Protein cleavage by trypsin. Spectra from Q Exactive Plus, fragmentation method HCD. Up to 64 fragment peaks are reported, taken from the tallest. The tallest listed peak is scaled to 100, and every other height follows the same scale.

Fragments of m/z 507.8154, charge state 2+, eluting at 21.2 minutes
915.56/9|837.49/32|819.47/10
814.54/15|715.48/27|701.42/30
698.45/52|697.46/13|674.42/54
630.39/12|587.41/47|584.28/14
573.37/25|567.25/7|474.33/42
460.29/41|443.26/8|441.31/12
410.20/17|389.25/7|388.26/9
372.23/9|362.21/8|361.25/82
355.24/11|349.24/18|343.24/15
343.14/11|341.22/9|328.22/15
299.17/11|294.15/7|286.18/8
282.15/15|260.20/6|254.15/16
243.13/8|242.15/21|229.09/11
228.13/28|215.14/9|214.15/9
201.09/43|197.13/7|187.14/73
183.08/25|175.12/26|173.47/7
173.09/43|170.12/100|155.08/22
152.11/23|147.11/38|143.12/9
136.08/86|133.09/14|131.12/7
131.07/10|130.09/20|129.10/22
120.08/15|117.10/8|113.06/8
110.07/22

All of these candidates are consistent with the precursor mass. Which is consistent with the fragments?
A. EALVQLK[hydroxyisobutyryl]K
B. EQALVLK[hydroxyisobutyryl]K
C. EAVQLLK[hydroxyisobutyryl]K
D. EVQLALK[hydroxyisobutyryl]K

Candidate C: EAVQLLK[hydroxyisobutyryl]K. Matched b and y ions: 5 for A, 3 for B, 7 for C and 3 for D.

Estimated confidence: highly likely, 90%
Labelled peaks:
- y1, 147.11
- y2, 361.25
- y3, 474.33
- y4, 587.41
- y5, 715.48
- y6, 814.54
- b2, 201.09
- y1-H2O, 129.10
- y1-NH3, 130.09
- y2-H2O, 343.24
- y5-NH3, 698.45
- b2-H2O, 183.08
- b3-H2O, 282.15
- b4-H2O, 410.20
- a2, 173.09
- internal-AVQ, 299.17
- internal-VQL, 341.22
- internal-QLL, 355.24
- internal-LLK[hydroxyisobutyryl], 441.31